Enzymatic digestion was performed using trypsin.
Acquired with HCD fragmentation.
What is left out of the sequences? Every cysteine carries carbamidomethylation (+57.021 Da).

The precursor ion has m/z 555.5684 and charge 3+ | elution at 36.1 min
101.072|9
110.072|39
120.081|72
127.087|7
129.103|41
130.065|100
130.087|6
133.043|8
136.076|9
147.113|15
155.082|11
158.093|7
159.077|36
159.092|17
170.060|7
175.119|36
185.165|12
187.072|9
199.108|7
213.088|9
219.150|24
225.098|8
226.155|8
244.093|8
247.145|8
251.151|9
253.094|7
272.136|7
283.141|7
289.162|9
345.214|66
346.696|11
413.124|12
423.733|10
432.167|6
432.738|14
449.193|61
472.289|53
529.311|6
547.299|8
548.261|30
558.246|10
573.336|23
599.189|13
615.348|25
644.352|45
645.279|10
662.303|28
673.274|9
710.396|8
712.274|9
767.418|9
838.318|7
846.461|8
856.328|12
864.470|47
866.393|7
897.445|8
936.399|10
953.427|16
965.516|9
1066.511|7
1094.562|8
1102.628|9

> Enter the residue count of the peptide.
Length: 14 residues.

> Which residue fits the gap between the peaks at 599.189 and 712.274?
The peaks are 113.085 apart, matching leucine or isoleucine (L/I) with residue mass 113.084.

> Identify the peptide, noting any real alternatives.
1. N(+0.98)ACDHLSGFNVCNR, probability 0.98

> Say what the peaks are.
imm. H 110.072; imm. F 120.081; imm. C(cam) 133.043; y1-NH3 158.093; a2 159.077; y1 175.119; b2 187.072; y3++ 225.098; y2-NH3 272.136; y2 289.162; int. CDH 413.124; y3-NH3 432.167; y3 449.193; y4 548.261; b5 599.189; y5-NH3 645.279; y5 662.303; b6 712.274; b8-H2O 838.318; b8 856.328; y7 866.393; y8-NH3 936.399; y8 953.427; y9 1066.511

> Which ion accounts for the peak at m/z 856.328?
At m/z 856.328: b8, corresponding to the first 8 residues (NACDHLSG), charge 1+.

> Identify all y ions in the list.
y1, y2, y3, y4, y5, y7, y8 and y9.

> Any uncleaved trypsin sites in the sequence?
No site was missed.

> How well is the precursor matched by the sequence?
Referenced to the computed m/z of 555.5683, the error is +0.1 ppm.